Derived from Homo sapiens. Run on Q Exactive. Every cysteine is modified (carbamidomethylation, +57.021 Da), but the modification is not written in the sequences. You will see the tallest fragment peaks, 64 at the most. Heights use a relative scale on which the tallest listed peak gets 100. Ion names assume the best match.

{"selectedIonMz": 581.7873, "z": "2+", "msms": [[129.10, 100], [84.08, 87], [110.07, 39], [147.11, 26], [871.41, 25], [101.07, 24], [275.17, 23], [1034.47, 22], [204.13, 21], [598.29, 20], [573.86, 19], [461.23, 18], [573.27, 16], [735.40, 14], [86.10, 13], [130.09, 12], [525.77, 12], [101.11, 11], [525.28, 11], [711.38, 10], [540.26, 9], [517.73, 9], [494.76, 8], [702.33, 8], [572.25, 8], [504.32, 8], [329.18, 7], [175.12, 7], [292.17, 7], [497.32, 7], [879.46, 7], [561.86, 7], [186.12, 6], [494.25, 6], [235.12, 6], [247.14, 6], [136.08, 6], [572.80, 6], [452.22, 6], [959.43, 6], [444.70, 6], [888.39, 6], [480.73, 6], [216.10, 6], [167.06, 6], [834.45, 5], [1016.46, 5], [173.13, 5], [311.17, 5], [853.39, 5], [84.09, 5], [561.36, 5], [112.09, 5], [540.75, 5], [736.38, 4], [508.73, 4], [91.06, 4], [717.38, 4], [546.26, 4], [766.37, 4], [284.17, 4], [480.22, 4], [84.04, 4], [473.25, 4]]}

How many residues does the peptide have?
10 residues.

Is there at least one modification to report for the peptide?
No.

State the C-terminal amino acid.
Lysine [K].

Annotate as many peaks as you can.
147.11 y(1)
204.13 y(2)
275.17 y(3)
461.23 y(5)
598.29 y(6)
711.38 y(7)
871.41 y(8)
1034.47 y(9)
517.73 y(9)++
292.17 b(2)
702.33 b(5)
888.39 b(7)
444.70 b(7)++
959.43 b(8)
480.22 b(8)++
1016.46 b(9)
508.73 b(9)++
129.10 y(1)-H2O
130.09 y(1)-NH3
186.12 y(2)-H2O
853.39 y(8)-H2O
101.11 a(1)
573.27 p-NH3++
84.04 imm E-H2O
84.08 imm K-NH3
86.10 imm L/I
110.07 imm H
136.08 imm Y

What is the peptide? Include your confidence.
#1 KYCLHGEAGK, 99%

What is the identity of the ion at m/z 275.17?
The ion y(3) accounts for m/z 275.17: the last 3 residues (AGK), charge 1+.

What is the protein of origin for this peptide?
Sister chromatid cohesion protein PDS5 homolog A (PDS5A, Q29RF7), residues 428 to 437.